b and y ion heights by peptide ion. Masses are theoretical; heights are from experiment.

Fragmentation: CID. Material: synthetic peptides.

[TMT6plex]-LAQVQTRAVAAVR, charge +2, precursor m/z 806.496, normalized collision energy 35
274.19 2 y2
343.25 20 b1
345.22 6 y3
414.29 18 b2
416.26 6 y4
513.82 6 b7++
515.33 6 y5
535.83 3 y10++
542.35 31 b3
549.34 9 b8++
586.37 20 y6
598.87 12 b9++
599.85 11 y11++
634.39 35 b10++
635.37 8 y12++
641.42 20 b4
669.91 83 b11++
719.44 100 b12++
742.47 14 y7
769.48 18 b5
843.52 5 y8
870.52 6 b6
971.57 3 y9
1026.63 11 b7
1070.64 6 y10
1097.66 3 b8
1196.73 8 b9
1198.70 3 y11
1267.77 8 b10
1269.74 6 y12
1338.81 11 b11
1437.87 63 b12

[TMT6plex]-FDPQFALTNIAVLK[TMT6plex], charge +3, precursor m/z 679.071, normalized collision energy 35
376.28 100 y1
377.24 21 b1
489.36 60 y2
492.27 10 b2
550.87 2 y8++
586.38 2 y9++
588.43 31 y3
589.32 14 b3
659.47 57 y4
717.38 5 b4
723.95 5 y11++
772.55 5 y5
829.99 5 y13++
864.45 5 b5
886.59 5 y6
935.48 5 b6
1048.57 5 b7
1149.61 2 b8

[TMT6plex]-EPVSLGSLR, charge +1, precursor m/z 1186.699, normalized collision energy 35
359.21 4 b1
432.26 1 y4
456.27 2 b2
545.34 2 y5
555.33 7 b3
632.37 3 y6
642.37 8 b4
755.45 9 b5
812.47 9 b6
828.49 100 y8
899.50 20 b7
1012.59 22 b8

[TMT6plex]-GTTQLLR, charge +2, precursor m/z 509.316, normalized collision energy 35
175.12 35 y1
287.19 6 b1
288.20 6 y2
388.24 6 b2
401.29 4 y3
489.29 12 b3
529.35 4 y4
617.35 67 b4
630.39 8 y5
730.43 100 b5
731.44 41 y6
843.51 66 b6

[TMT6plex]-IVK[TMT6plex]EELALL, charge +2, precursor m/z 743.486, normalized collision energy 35
343.25 4 b1
442.32 1 b2
464.82 5 b4++
529.34 17 b5++
572.36 1 y8++
585.88 33 b6++
621.40 100 b7++
677.94 81 b8++
687.39 10 y6
1044.65 2 y7
1057.67 1 b5
1143.72 3 y8

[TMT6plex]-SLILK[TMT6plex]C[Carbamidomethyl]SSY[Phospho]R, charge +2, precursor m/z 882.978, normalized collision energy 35
317.20 35 b1
376.63 5 y5++
418.15 9 y2
430.29 72 b2
505.18 14 y3
507.36 22 b5++
543.37 100 b3
555.25 4 y6++
587.38 17 b6++
592.21 38 y4
611.80 11 y7++
630.89 14 b7++
656.45 65 b4
668.34 16 y8++
674.41 24 b8++
724.88 19 y9++
752.24 41 y5
795.92 55 b9++
1013.71 98 b5
1109.50 64 y6
1173.74 27 b6
1222.59 78 y7
1260.78 14 b7
1335.67 33 y8
1347.81 10 b8
1448.75 22 y9
1590.84 27 b9

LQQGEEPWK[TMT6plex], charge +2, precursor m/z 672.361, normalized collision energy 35
242.15 6 b2
370.21 5 b3
376.28 20 y1
394.73 1 y4++
427.23 8 b4
459.25 1 y5++
487.76 2 y6++
551.79 64 y7++
556.27 10 b5
562.36 5 y2
615.82 7 y8++
659.41 100 y3
685.32 16 b6
782.37 3 b7
788.45 28 y4
917.49 5 y5
968.45 9 b8
974.51 21 y6
1102.57 14 y7

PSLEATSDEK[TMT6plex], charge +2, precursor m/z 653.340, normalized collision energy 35
298.18 7 b3
376.28 37 y1
427.22 27 b4
440.23 3 y6++
498.26 24 b5
504.76 6 y7++
505.32 52 y2
561.30 12 y8++
599.30 22 b6
604.81 8 y9++
620.35 71 y3
686.34 6 b7
707.38 86 y4
801.36 22 b8
808.42 100 y5
879.46 73 y6
930.41 10 b9
1008.50 28 y7
1121.59 7 y8
1208.62 3 y9

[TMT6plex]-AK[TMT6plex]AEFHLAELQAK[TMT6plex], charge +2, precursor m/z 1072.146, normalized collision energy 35
301.21 1 b1
376.28 42 y1
447.31 50 y2
569.84 1 y8++
571.84 25 b6++
575.37 36 y3
628.38 18 b7++
643.38 29 y9++
658.47 46 b2
663.90 21 b8++
688.46 91 y4
728.42 53 b9++
729.50 38 b3
784.96 33 b10++
817.50 47 y5
848.99 47 b11++
858.54 95 b4
884.51 48 b12++
888.54 88 y6
922.05 68 y12++
1001.62 63 y7
1005.61 54 b5
1138.68 73 y8
1142.67 82 b6
1255.76 72 b7
1285.75 79 y9
1326.79 57 b8
1414.79 35 y10
1455.84 100 b9
1485.83 56 y11
1568.92 57 b10
1696.98 54 b11
1768.02 40 b12
1843.08 6 y12

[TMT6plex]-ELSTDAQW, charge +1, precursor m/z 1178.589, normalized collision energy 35
359.21 6 b1
472.30 9 b2
559.33 8 b3
660.38 6 b4
775.40 100 b5
820.38 1 y7
846.44 35 b6
974.50 91 b7